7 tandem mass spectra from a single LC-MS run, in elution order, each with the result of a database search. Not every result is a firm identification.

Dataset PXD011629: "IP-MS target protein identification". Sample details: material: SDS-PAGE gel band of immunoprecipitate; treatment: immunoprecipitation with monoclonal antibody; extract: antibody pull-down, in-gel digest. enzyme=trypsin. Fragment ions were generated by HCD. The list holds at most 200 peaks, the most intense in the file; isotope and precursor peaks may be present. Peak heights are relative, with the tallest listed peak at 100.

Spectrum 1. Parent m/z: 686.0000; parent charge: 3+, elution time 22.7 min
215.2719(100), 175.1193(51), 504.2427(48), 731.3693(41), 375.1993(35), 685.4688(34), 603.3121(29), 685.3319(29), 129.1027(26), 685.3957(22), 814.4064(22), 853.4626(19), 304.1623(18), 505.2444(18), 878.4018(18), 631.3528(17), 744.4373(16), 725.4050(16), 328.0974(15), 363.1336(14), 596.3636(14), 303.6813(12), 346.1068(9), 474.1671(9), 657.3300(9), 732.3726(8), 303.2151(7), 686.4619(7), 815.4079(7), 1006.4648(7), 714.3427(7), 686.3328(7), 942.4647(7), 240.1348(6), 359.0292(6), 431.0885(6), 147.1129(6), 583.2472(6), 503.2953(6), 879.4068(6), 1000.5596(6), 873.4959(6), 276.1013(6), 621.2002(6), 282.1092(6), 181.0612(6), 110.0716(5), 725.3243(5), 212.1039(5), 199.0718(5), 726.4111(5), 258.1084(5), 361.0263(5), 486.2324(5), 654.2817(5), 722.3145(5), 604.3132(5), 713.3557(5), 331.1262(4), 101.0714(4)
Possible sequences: {"STHQEAASENQQLQEAKR isolated at M+1": "very high"}
Order taken from the database: S1-E5, S8-N10, E15-A16
Assignments: {"175.1193": "y1", "303.2151": "y2", "503.2953": "y4", "631.3528": "y5", "744.4373": "y6", "1000.5596": "y8", "583.2472": "b5", "654.2817": "b6", "725.3243": "b7", "657.3300": "y11-NH3(2+)", "101.0714": "immonium Q", "110.0716": "immonium H"}

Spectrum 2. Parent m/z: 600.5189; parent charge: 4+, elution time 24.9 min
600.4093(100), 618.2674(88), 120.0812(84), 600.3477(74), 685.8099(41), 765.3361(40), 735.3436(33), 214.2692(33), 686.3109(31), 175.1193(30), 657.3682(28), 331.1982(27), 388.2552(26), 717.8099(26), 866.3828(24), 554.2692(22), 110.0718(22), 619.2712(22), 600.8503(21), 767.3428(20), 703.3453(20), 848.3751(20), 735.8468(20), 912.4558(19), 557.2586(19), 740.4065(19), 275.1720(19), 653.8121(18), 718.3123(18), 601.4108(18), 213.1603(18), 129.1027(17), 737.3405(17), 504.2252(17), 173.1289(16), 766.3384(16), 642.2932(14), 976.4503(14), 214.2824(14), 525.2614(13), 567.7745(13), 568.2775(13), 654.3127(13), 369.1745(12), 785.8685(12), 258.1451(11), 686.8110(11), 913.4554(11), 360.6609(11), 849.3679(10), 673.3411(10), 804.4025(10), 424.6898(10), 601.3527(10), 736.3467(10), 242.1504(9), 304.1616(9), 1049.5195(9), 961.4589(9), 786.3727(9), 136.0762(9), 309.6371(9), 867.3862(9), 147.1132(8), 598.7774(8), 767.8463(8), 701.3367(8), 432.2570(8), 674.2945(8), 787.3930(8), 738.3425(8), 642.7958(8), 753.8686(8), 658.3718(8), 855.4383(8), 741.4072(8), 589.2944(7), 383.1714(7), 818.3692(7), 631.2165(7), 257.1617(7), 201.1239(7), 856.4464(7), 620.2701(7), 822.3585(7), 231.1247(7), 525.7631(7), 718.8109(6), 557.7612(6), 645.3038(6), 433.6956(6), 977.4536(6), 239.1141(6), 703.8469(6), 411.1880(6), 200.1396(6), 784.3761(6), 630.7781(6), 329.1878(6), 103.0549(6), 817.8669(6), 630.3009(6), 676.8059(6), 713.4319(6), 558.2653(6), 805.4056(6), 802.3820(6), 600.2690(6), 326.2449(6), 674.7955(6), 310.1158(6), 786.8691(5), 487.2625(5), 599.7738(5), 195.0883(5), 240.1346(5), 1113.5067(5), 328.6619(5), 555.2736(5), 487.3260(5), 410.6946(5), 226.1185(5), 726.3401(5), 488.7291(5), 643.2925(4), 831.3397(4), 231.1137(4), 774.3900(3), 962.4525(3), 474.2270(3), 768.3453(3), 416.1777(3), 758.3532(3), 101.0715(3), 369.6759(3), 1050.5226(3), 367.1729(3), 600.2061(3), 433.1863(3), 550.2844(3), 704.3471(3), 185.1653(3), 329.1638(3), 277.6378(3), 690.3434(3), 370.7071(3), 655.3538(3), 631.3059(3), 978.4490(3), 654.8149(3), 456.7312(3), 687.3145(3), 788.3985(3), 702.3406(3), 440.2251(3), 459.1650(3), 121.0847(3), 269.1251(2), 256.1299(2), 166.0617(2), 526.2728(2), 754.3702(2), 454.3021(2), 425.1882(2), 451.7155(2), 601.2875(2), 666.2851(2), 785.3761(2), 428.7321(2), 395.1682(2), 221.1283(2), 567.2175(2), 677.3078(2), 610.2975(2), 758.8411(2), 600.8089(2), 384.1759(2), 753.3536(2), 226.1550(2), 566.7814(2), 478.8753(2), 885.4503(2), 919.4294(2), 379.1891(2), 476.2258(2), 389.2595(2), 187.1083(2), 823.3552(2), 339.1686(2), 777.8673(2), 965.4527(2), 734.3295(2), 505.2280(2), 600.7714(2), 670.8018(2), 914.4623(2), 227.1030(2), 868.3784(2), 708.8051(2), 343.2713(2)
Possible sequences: {"M(+15.99)REANFTVSSMHGDM(+31.99)PQKER": "moderate", "M(+15.99)REANFTVSSM(+31.99)HGDMPQKER": "very low"}
Assignments, assuming the first: {"175.1193": "y1", "304.1616": "y2", "432.2570": "y3", "657.3682": "y5", "329.1878": "y5(2+)", "630.7781": "y10(2+)", "674.2945": "y11(2+)", "717.8099": "y12(2+)", "478.8753": "y12(3+)", "767.3428": "y13(2+)", "817.8669": "y14(2+)", "433.1863": "b3", "504.2252": "b4", "618.2674": "b5", "309.6371": "b5(2+)", "765.3361": "b6", "383.1714": "b6(2+)", "866.3828": "b7", "433.6956": "b7(2+)", "965.4527": "b8", "802.3820": "y6-H2O", "708.8051": "y12-H2O(2+)", "440.2251": "b4-CH4SO", "554.2692": "b5-CH4SO", "701.3367": "b6-CH4SO", "848.3751": "b7-H2O", "424.6898": "b7-H2O(2+)", "474.2270": "b8-H2O(2+)", "476.2258": "a4", "737.3405": "a6", "310.1158": "HGD internal", "101.0715": "immonium Q", "110.0718": "immonium H", "120.0812": "immonium F", "121.0847": "immonium F+i", "425.1882": "b7-H2O(2+)+i", "505.2280": "b4+i", "555.2736": "b5-CH4SO+i", "619.2712": "b5+i", "620.2701": "b5+2i", "658.3718": "y5+i", "674.7955": "y11(2+)+i", "702.3406": "b6-CH4SO+i", "718.3123": "y12(2+)+i", "718.8109": "y12(2+)+2i", "738.3425": "a6+i", "766.3384": "b6+i", "767.8463": "y13(2+)+i", "768.3453": "y13(2+)+2i", "818.3692": "y14(2+)+i", "867.3862": "b7+i"}

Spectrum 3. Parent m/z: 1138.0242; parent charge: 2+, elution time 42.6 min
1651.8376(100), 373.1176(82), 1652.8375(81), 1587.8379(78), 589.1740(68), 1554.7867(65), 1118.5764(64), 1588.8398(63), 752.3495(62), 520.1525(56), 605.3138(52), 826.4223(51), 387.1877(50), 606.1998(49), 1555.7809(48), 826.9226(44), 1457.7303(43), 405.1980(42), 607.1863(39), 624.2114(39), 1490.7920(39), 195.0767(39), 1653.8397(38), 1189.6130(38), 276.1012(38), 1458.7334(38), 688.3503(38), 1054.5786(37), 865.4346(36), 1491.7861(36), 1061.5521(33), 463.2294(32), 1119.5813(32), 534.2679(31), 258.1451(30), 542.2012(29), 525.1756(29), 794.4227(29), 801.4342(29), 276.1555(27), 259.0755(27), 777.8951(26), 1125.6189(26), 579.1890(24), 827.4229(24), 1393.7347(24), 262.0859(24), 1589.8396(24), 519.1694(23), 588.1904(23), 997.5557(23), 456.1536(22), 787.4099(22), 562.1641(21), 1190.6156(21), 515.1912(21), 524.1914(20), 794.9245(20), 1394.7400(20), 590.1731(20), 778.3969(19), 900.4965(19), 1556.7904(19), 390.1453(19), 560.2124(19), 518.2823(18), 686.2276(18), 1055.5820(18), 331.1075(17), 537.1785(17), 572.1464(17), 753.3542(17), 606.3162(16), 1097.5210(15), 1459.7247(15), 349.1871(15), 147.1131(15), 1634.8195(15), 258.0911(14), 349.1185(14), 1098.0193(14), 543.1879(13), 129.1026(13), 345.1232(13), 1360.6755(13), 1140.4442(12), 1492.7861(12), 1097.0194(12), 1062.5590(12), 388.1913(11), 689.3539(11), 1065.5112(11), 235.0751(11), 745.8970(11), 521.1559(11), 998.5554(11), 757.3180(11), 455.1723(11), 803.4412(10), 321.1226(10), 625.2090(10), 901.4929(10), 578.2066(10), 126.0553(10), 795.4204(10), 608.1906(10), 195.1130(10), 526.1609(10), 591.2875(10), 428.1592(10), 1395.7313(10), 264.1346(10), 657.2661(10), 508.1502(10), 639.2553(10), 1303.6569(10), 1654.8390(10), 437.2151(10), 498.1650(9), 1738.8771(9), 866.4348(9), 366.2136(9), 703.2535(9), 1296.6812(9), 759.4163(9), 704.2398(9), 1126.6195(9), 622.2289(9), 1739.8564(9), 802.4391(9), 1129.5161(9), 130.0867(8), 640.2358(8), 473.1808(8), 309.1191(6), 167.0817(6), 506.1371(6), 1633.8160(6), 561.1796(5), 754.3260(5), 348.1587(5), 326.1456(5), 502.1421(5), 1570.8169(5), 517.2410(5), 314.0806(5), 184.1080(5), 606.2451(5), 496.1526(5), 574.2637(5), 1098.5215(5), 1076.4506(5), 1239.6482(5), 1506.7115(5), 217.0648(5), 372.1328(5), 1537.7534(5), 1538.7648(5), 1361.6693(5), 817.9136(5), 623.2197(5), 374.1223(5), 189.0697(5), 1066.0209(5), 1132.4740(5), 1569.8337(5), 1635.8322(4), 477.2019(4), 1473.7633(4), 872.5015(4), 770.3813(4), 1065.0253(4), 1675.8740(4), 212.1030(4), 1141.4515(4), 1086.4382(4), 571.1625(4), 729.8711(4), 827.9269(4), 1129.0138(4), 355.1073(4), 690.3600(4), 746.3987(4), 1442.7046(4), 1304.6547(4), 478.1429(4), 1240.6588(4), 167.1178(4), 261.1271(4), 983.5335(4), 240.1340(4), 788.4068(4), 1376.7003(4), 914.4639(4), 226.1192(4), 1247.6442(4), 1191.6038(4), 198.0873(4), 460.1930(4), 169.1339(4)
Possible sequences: {"QMNM(+31.99)SPPPGNAGPVIM(+15.99)SIEEK": "low", "QM(+31.99)NMSPPPGNAGPVIM(+15.99)SIEEK": "very low"}
Assignments, assuming the first: {"147.1131": "y1", "276.1555": "y2", "405.1980": "y3", "518.2823": "y4", "605.3138": "y5", "752.3495": "y6", "865.4346": "y7", "1061.5521": "y9", "1118.5764": "y10", "1189.6130": "y11", "1303.6569": "y12", "1360.6755": "y13", "1457.7303": "y14", "1554.7867": "y15", "777.8951": "y15(2+)", "1651.8376": "y16", "826.4223": "y16(2+)", "1738.8771": "y17", "537.1785": "b4", "624.2114": "b5", "1086.4382": "b10", "129.1026": "y1-H2O", "130.0867": "y1-NH3", "258.1451": "y2-H2O", "387.1877": "y3-H2O", "688.3503": "y6-CH4SO", "801.4342": "y7-CH4SO", "997.5557": "y9-CH4SO", "1054.5786": "y10-CH4SO", "1125.6189": "y11-CH4SO", "1296.6812": "y13-CH4SO", "1393.7347": "y14-CH4SO", "1490.7920": "y15-CH4SO", "1537.7534": "y15-NH3", "745.8970": "y15-CH4SO(2+)", "1587.8379": "y16-CH4SO", "1633.8160": "y16-H2O", "1634.8195": "y16-NH3", "794.4227": "y16-CH4SO(2+)", "817.9136": "y16-NH3(2+)", "519.1694": "b4-H2O", "520.1525": "b4-NH3", "606.1998": "b5-H2O", "607.1863": "b5-NH3", "703.2535": "b6-H2O", "704.2398": "b6-NH3", "1140.4442": "b11-NH3", "1129.0138": "precursor-H2O(2+)", "1129.5161": "precursor-NH3(2+)", "167.1178": "PP-CO internal", "195.1130": "PP internal", "217.0648": "M(+15.99)S-H2O internal", "226.1192": "AGP internal", "235.0751": "M(+15.99)S internal", "261.1271": "IM(+15.99) internal", "348.1587": "IM(+15.99)S internal", "349.1871": "PPPG internal", "437.2151": "PPGNA internal", "463.2294": "PPPGN internal", "477.2019": "M(+15.99)SIE internal", "496.1526": "MNM(+31.99)S internal", "534.2679": "PPPGNA internal", "388.1913": "y3-H2O+i", "521.1559": "b4-NH3+i", "606.3162": "y5+i", "608.1906": "b5-NH3+i", "625.2090": "b5+i", "689.3539": "y6-CH4SO+i", "690.3600": "y6-CH4SO+2i", "746.3987": "y15-CH4SO(2+)+i", "753.3542": "y6+i", "778.3969": "y15(2+)+i", "794.9245": "y16-CH4SO(2+)+i", "795.4204": "y16-CH4SO(2+)+2i", "802.4391": "y7-CH4SO+i", "826.9226": "y16(2+)+i", "827.4229": "y16(2+)+2i", "827.9269": "y16(2+)+3i", "866.4348": "y7+i", "998.5554": "y9-CH4SO+i", "1055.5820": "y10-CH4SO+i", "1062.5590": "y9+i", "1119.5813": "y10+i", "1126.6195": "y11-CH4SO+i", "1141.4515": "b11-NH3+i", "1190.6156": "y11+i", "1304.6547": "y12+i", "1361.6693": "y13+i", "1394.7400": "y14-CH4SO+i", "1395.7313": "y14-CH4SO+2i", "1458.7334": "y14+i", "1459.7247": "y14+2i", "1491.7861": "y15-CH4SO+i", "1492.7861": "y15-CH4SO+2i", "1538.7648": "y15-NH3+i", "1555.7809": "y15+i", "1556.7904": "y15+2i", "1588.8398": "y16-CH4SO+i", "1589.8396": "y16-CH4SO+2i", "1635.8322": "y16-NH3+i", "1652.8375": "y16+i", "1653.8397": "y16+2i", "1654.8390": "y16+3i"}

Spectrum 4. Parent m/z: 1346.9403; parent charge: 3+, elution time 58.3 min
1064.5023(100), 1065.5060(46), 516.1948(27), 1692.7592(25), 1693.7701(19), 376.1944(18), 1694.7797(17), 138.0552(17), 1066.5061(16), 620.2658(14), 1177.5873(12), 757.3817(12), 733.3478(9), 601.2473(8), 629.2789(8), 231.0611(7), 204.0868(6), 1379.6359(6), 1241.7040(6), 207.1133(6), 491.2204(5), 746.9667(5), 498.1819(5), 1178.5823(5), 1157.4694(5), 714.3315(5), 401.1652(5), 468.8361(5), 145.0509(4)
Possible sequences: {"DDAEGLLLM(+15.99)EEEGHSDLISFQPTDSDIPSFLEDSNR isolated at M+1": "high"}
Order taken from the database: A3-L6, L8-Q21, P22-D24, S25-D26, P28-F30, S34-R36
Assignments: {"376.1944": "y3", "491.2204": "y4", "620.2658": "y5", "733.3478": "y6", "1064.5023": "y9", "1177.5873": "y10", "1379.6359": "y12", "1692.7592": "y15", "231.0611": "b2", "601.2473": "b6", "714.3315": "b7", "401.1652": "PTDS internal", "516.1948": "PTDSD internal", "629.2789": "PTDSDI internal", "1065.5060": "y9+i", "1066.5061": "y9+2i", "1178.5823": "y10+i", "1693.7701": "y15+i", "1694.7797": "y15+2i"}

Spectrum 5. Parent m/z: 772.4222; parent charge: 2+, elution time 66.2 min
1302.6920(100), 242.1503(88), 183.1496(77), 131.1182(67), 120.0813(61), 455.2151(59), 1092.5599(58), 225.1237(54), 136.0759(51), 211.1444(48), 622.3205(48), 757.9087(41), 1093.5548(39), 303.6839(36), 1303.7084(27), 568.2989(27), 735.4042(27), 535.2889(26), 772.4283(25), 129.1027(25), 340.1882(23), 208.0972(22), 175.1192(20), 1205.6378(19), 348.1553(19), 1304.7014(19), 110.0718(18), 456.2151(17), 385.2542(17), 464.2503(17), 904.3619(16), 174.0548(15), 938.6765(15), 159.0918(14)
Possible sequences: {"IQPLEDIISAVW(+31.99)K": "high"}
Order taken from the database: I1-Q2, E5-I7, V11-K13
Assignments: {"464.2503": "y3", "535.2889": "y4", "622.3205": "y5", "735.4042": "y6", "1092.5599": "y9", "1205.6378": "y10", "1302.6920": "y11", "242.1503": "b2", "129.1027": "y1-H2O", "348.1553": "y2-NH3", "225.1237": "b2-NH3", "772.4283": "precursor(2+)", "183.1496": "PL-CO internal", "211.1444": "PL internal", "340.1882": "PLE internal", "455.2151": "PLED internal", "568.2989": "PLEDI internal", "159.0918": "immonium W", "456.2151": "PLED internal+i", "1093.5548": "y9+i"}

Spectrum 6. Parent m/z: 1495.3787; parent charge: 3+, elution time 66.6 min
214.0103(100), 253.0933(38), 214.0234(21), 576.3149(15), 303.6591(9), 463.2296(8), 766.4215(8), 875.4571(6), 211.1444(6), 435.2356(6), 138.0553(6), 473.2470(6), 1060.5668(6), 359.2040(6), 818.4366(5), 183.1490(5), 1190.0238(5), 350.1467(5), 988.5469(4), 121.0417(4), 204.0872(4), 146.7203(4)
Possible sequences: {"DHPIILEGLDLVEEDDQFTHM(+15.99)LPLEDDYNPEDVLNVFK isolated at M+1": "low"}
Assignments: {"1060.5668": "y9", "253.0933": "b2", "350.1467": "b3", "463.2296": "b4", "576.3149": "b5", "818.4366": "b7", "875.4571": "b8", "988.5469": "b9", "435.2356": "a4"}

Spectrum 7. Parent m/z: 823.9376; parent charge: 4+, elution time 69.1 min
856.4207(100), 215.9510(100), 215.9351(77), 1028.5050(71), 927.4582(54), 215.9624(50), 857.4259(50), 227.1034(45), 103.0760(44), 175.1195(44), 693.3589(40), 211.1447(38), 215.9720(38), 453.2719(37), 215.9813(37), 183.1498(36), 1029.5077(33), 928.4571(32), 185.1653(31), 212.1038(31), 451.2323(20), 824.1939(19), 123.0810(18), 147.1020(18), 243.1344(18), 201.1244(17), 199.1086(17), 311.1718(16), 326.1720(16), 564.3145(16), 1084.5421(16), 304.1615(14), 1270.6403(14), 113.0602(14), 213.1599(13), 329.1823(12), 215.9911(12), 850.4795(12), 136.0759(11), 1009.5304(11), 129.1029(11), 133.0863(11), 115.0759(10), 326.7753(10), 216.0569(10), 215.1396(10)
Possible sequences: {"AASVINQALSM(+15.99)PEVSIAPLLELTAYEIFER isolated at M+1": "high"}
Order taken from the database: A1-V4, I5-L20, E21-L22
Assignments: {"175.1195": "y1", "304.1615": "y2", "451.2323": "y3", "564.3145": "y4", "693.3589": "y5", "856.4207": "y6", "927.4582": "y7", "1028.5050": "y8", "1270.6403": "y10", "329.1823": "b4", "212.1038": "b3-H2O", "311.1718": "b4-H2O", "850.4795": "b9-H2O", "1084.5421": "b11-H2O", "326.1720": "PEV internal", "453.2719": "PLLE internal", "136.0759": "immonium Y", "857.4259": "y6+i", "928.4571": "y7+i", "1029.5077": "y8+i"}